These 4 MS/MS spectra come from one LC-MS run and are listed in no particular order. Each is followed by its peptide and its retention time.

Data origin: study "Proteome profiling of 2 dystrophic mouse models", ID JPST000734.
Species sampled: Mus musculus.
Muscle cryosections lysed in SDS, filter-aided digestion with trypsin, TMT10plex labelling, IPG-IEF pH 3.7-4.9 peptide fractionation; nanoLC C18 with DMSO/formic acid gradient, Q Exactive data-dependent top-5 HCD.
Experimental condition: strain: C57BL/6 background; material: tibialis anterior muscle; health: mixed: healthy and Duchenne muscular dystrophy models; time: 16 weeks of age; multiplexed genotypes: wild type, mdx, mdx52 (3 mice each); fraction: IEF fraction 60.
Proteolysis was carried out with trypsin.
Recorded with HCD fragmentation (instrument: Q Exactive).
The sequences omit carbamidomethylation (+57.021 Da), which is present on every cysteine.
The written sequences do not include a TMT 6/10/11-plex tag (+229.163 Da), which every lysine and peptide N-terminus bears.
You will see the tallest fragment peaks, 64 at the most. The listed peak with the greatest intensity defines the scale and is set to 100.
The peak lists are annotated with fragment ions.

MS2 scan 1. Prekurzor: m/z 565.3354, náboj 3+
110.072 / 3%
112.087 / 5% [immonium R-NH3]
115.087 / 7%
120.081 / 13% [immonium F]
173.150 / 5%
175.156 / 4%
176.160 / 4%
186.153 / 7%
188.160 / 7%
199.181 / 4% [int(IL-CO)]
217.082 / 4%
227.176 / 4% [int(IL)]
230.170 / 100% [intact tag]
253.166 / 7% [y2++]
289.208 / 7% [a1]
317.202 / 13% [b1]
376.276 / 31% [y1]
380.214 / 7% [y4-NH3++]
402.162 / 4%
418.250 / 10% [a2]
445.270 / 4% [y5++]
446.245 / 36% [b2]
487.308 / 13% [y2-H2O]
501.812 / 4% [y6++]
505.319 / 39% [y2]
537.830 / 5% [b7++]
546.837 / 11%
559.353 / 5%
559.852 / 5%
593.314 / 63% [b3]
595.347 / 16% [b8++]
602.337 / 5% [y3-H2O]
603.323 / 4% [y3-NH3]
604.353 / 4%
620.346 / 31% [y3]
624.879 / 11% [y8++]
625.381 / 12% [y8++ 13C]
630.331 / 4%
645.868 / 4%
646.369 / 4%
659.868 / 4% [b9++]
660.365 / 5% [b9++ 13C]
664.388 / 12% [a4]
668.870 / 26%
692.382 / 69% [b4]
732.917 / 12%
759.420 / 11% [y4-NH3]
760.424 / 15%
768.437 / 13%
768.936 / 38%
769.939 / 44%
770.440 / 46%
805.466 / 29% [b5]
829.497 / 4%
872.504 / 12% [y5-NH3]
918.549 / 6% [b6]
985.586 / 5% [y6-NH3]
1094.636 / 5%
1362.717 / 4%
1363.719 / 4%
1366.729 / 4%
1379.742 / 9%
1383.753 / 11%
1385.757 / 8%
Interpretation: SEFVILRDEK
Assignment confidence: 0.99
tR = 41.0 min

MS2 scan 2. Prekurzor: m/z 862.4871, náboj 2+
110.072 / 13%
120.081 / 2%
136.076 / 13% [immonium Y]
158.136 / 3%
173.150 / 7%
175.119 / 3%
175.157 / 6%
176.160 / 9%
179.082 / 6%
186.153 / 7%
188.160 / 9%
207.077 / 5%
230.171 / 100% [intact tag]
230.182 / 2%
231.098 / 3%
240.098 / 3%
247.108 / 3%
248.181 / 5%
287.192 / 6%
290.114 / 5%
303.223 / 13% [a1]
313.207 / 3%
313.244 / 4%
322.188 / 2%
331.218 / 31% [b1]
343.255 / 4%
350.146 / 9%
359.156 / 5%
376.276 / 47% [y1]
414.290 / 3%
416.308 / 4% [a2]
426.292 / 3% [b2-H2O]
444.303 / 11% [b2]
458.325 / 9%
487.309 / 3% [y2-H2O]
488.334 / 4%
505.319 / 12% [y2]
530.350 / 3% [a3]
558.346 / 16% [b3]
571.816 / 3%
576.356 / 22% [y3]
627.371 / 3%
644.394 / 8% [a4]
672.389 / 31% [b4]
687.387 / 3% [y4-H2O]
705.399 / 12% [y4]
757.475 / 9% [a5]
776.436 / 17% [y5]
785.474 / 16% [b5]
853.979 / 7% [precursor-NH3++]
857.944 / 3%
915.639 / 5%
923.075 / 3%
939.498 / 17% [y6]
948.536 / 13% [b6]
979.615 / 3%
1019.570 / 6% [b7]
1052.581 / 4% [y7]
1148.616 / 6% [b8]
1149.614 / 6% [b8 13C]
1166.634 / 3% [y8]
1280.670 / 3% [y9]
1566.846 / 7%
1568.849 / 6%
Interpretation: TLNNLYAEAEK
Assignment confidence: 0.99
tR = 44.5 min

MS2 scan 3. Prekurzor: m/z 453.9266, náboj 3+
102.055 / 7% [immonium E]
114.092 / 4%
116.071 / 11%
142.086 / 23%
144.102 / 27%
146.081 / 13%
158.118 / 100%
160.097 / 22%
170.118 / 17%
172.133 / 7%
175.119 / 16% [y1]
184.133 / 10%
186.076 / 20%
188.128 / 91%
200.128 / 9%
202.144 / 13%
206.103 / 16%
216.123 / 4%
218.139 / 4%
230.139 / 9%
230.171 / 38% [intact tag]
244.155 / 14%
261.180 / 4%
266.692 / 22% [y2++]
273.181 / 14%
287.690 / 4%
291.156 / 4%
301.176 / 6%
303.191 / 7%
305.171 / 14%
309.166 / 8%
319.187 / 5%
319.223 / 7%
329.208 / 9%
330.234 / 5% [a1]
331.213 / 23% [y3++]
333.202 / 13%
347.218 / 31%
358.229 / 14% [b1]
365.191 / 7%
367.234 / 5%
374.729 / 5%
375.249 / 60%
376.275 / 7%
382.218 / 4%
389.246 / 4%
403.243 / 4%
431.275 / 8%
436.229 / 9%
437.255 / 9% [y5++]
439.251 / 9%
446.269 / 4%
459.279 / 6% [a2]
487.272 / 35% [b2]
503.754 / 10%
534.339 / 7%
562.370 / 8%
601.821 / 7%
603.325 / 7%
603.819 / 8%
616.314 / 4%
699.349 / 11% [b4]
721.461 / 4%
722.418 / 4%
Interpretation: QEPDEKR
Assignment confidence: 0.95
tR = 14.7 min

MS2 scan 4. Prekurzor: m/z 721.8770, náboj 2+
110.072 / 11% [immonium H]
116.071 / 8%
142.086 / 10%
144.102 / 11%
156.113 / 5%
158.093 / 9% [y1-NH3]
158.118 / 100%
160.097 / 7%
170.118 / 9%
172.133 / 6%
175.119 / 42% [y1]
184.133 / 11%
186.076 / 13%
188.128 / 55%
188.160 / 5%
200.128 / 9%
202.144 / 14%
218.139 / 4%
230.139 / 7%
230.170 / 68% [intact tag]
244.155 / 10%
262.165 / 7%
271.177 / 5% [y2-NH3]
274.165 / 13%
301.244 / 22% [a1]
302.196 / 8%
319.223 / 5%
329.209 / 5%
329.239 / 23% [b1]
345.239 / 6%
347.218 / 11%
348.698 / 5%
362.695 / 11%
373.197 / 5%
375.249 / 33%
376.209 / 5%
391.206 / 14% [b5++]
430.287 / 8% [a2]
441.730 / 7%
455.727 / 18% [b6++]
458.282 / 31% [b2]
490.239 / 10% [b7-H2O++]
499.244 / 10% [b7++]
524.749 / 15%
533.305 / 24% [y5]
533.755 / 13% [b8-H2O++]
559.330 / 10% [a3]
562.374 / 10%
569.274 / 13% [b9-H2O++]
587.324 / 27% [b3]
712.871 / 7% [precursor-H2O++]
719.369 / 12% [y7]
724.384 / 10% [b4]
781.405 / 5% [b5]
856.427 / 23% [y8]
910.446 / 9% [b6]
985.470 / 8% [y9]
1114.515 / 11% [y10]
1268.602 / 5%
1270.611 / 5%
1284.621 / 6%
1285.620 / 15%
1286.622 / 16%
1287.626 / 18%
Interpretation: VEEHGESSALR
Assignment confidence: 0.99
tR = 17.0 min